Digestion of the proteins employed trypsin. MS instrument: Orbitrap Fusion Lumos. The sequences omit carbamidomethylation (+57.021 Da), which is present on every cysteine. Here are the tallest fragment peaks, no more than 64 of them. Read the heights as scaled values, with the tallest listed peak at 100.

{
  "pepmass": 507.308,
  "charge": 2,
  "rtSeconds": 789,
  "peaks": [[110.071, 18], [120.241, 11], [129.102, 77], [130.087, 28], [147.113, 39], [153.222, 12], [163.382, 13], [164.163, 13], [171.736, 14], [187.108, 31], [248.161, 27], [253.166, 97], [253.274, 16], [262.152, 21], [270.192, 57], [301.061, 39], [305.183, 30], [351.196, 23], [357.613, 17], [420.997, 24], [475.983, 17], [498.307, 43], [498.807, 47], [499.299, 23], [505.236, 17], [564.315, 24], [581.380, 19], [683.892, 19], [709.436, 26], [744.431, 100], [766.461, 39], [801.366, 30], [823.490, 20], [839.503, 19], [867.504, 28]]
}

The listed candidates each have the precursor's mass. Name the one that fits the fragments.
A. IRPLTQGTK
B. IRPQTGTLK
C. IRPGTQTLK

A, sequence IRPLTQGTK. The b and y ions that match come to 9 for A, 4 for B and 4 for C.

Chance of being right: 99%
Ions assigned: y7 at 744.431 | b2-NH3 at 253.166 | y1-H2O at 129.102 | b2 at 270.192 | p-H2O++ iso1 at 498.807 | p-H2O++ at 498.307 | b7 at 766.461 | y1 at 147.113 | y3 at 305.183 | b8 at 867.504 | y1-NH3 at 130.087 | y2 at 248.161 | b6 at 709.436 | b5 at 581.380